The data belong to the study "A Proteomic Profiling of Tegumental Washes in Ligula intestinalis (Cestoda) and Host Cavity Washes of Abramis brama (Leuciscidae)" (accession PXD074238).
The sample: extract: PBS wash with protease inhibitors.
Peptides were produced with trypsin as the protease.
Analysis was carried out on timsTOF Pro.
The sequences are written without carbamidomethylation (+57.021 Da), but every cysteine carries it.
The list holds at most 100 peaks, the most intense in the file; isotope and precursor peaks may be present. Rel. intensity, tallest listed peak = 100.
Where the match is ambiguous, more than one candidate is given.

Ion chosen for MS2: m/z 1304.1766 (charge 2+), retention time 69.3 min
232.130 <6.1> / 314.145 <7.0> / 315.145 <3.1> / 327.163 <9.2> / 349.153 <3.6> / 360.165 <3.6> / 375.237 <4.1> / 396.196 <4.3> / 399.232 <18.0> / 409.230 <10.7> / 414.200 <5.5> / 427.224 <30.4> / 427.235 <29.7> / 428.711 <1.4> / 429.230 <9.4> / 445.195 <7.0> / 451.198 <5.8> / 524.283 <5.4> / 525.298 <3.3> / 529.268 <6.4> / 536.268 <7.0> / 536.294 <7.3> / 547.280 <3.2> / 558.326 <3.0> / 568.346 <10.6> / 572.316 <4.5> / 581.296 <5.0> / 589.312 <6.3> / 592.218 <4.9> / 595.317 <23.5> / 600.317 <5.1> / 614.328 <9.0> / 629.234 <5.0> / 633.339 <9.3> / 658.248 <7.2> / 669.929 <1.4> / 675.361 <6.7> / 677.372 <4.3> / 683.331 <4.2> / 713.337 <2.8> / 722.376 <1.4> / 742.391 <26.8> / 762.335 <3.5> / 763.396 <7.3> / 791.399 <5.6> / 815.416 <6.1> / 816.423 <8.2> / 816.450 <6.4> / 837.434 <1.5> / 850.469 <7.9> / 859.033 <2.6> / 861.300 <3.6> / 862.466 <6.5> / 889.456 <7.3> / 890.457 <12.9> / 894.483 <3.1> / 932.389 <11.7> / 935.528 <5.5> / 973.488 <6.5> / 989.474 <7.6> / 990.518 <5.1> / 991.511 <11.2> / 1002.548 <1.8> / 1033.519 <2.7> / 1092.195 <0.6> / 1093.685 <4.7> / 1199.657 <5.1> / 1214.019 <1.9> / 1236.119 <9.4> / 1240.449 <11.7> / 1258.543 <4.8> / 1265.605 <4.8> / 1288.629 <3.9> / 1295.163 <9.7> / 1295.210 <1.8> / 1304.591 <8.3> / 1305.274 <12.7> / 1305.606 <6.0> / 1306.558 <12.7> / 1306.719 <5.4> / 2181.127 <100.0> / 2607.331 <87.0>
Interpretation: AGGAGIPAFFTPTGYGTLIQEGGSPIK (0.90)
PTMs: none
Formula: C120H183N29O36
Explained intensity: 31%
Cleavages seen: 10 of 26
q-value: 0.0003
Neutral mass: 2606.339 Da
Peak assignments: y6 (558.33) | y8 (815.42) | y12 (1199.66) | y21 (2181.13) | b5 (314.15) | b6 (427.24) | b7 (524.28) | b8 (595.32) | b9 (742.39) | b10 (889.46) | b11 (990.52) | y20-H2O(2+) (1033.52) | precursor-H2O(2+) (1295.16) | internal-FFT (396.20)